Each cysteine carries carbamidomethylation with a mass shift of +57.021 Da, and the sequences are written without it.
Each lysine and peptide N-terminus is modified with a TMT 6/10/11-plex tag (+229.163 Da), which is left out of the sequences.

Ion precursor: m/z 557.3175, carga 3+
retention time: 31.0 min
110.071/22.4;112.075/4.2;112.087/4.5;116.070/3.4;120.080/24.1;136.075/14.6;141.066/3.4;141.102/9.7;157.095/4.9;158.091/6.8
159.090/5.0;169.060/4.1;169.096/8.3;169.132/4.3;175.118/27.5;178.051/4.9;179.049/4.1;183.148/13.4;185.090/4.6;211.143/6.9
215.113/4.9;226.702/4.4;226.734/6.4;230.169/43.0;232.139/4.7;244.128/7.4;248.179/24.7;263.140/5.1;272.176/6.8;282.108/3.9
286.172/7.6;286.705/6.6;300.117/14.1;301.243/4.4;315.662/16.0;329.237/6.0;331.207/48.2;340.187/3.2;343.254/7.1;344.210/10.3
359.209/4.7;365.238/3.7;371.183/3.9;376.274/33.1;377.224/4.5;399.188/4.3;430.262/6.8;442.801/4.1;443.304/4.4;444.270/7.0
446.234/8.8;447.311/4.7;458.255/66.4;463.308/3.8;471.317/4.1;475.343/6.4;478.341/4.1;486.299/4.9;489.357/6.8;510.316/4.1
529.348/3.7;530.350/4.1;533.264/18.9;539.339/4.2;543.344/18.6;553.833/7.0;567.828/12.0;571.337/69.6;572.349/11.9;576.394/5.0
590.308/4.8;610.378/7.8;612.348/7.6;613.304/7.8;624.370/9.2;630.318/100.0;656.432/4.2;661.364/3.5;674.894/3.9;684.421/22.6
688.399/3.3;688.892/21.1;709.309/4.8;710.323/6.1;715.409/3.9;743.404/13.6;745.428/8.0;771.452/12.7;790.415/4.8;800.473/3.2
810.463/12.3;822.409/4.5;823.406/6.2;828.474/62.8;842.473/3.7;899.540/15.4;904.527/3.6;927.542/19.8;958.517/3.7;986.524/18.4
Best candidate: NNLISGVIPSDVGR, firm
Mods: only the fixed ones
Molecular formula: C69[13C]4H125N20[15N]O23
Theoretical neutral mass: 1668.9362 Da
Mass error: -3.3 ppm
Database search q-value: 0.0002
Observed mass: 1668.931 Da
Peak assignments: 175.118 = y1, 232.139 = y2, 331.207 = y3, 446.234 = y4, 533.264 = y5, 630.318 = y6, 315.662 = y6++, 743.404 = y7, 842.473 = y8, 986.524 = y10, 344.210 = b1, 458.255 = b2, 571.337 = b3, 684.421 = b4, 771.452 = b5, 828.474 = b6, 927.542 = b7, 158.091 = y1-NH3, 215.113 = y2-NH3, 810.463 = b6-H2O, 430.262 = a2, 543.344 = a3, 656.432 = a4, 800.473 = a6, 899.540 = a7, 157.095 = internal GV, 183.148 = internal IP-CO, 185.090 = internal PS, 211.143 = internal IP, 244.128 = internal SGV, 282.108 = internal PSD-H2O, 300.117 = internal PSD, 399.188 = internal PSDV, 112.087 = immonium R-NH3, 230.169 = intact tag, 572.349 = b3 M+1
Likely co-fragmented peptide: VDPAVPASLTWQR/3 at m/z 556.98, with 444.270 = b2, 590.308 = y4, 612.348 = b4, 790.415 = y6, 958.517 = y8

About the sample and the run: The sample originates from Arabidopsis thaliana. The sample: material: whole seedlings. Enzymatic digestion was performed using trypsin. Setup: Q Exactive, HCD.